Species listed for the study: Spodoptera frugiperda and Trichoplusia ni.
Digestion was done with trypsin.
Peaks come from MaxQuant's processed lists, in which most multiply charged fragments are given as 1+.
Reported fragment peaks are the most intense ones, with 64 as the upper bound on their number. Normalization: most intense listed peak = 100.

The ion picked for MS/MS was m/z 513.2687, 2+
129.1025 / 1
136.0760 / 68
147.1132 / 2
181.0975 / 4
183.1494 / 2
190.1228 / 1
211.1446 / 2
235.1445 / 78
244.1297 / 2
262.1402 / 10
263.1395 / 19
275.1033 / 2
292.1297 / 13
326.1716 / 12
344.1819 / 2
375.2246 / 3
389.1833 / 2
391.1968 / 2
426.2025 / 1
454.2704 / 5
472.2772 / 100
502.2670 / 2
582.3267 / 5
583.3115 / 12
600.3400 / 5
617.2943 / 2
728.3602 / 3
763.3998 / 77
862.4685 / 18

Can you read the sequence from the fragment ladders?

The precursor ion (m/z 513.2687, charge 2+) has a neutral mass of 1024.523 Da.

y series, read from the C-terminus, beginning at water plus a proton (19.018):
y1 147.1132: +128.0954 = K
y2 262.1402: +115.0270 = D
y3 375.2246: +113.0844 = L/I
y4 472.2772: +97.0526 = P
y5 600.3400: +128.0628 = Q
y6 763.3998: +163.0598 = Y
y7 862.4685: +99.0687 = V
Mass difference, last y ion to MH+: 163.06 = Y

b ladder, starting at 1.007 for a proton, read from the N-terminus:
b2 263.1395: +262.1322 = a gap that fits V + Y (order open)
b3 426.2025: +163.0630 = Y

matched_peptide = YVYQPLDK; calculated_mass = 1024.523 Da. These steps cannot tell L from I.

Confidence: almost certain, 99%
Peak labels:
y1	147.1132
y2	262.1402
y3	375.2246
y4	472.2772
y5	600.3400
y6	763.3998
y7	862.4685
b2	263.1395
b3	426.2025
y1-H2O	129.1025
y2-H2O	244.1297
y4-H2O	454.2704
y5-H2O	582.3267
y5-NH3	583.3115
a2	235.1445
int PL-CO	183.1494
int PL	211.1446
int YQ	292.1297
int PLD	326.1716
int YQP	389.1833
int VYQ	391.1968
int YQPL	502.2670
Imm-Y	136.0760